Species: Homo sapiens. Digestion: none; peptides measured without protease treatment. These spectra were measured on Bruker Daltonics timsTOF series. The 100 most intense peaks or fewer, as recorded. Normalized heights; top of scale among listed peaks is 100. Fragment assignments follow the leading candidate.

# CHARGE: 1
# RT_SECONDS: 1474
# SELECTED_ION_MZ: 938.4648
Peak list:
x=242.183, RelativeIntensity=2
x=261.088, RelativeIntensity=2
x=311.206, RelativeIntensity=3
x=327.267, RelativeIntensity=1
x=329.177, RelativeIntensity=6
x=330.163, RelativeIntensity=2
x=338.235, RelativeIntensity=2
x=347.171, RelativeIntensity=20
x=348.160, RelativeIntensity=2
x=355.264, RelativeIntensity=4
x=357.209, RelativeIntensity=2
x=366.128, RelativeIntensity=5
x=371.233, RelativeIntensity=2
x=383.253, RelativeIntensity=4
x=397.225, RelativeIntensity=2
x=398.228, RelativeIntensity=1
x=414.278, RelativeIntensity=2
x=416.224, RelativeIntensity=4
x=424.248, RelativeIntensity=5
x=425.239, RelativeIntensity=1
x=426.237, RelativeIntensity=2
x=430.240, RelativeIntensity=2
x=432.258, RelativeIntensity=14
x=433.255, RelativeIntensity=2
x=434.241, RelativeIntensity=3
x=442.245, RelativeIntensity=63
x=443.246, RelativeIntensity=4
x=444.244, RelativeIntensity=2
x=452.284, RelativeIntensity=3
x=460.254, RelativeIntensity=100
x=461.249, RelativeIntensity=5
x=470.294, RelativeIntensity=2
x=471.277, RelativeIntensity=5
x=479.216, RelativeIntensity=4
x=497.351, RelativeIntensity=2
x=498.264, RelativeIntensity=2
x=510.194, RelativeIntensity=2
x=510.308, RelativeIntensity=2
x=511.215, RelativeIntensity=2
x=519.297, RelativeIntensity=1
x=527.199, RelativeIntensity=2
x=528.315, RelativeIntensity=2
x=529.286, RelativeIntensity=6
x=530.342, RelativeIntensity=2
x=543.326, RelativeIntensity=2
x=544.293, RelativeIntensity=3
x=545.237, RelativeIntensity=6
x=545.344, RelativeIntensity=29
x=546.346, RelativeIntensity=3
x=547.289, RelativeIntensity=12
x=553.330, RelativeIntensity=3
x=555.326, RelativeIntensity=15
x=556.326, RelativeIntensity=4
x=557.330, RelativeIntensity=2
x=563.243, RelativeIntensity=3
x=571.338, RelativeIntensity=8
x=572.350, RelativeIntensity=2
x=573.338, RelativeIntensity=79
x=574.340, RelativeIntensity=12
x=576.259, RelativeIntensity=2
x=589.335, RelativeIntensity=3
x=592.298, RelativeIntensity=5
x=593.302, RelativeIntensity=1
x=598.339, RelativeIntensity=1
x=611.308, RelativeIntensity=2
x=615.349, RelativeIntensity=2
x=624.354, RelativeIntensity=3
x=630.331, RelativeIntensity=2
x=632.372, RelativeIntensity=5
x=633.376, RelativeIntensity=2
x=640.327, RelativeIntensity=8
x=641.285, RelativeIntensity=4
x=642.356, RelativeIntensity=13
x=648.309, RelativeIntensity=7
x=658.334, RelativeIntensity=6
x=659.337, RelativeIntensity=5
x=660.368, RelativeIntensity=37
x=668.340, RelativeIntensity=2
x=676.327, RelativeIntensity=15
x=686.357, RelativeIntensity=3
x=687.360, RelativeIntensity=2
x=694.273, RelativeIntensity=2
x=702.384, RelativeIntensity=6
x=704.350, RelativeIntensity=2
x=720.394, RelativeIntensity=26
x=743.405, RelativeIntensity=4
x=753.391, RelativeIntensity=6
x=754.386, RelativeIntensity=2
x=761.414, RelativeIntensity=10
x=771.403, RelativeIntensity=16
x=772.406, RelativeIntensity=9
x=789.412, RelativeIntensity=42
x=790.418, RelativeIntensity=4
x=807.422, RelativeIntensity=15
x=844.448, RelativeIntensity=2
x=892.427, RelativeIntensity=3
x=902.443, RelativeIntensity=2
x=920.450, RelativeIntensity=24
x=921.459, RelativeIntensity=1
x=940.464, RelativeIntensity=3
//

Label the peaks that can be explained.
{"242.18": "KL internal", "261.09": "y2-H2O", "330.16": "ISE internal", "347.17": "b3", "355.26": "KLI internal", "366.13": "y3", "432.26": "a4", "433.26": "a4 13C", "442.25": "b4-H2O", "443.25": "LISE internal", "444.24": "LISE internal 13C", "460.25": "b4", "461.25": "b4 13C", "479.22": "y4", "545.34": "a5", "546.35": "a5 13C", "555.33": "b5-H2O", "556.33": "b5-H2O 13C", "557.33": "b5-H2O 13C2", "573.34": "b5", "574.34": "b5 13C", "592.30": "y5", "593.30": "y5 13C", "632.37": "a6", "633.38": "a6 13C", "642.36": "b6-H2O", "660.37": "b6", "702.38": "y6-H2O", "720.39": "y6", "761.41": "a7", "771.40": "b7-H2O", "772.41": "b7-H2O 13C", "789.41": "b7", "790.42": "b7 13C", "807.42": "y7", "920.45": "parent-H2O", "921.46": "parent-H2O 13C"}

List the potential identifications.
MSKLISEM (99%)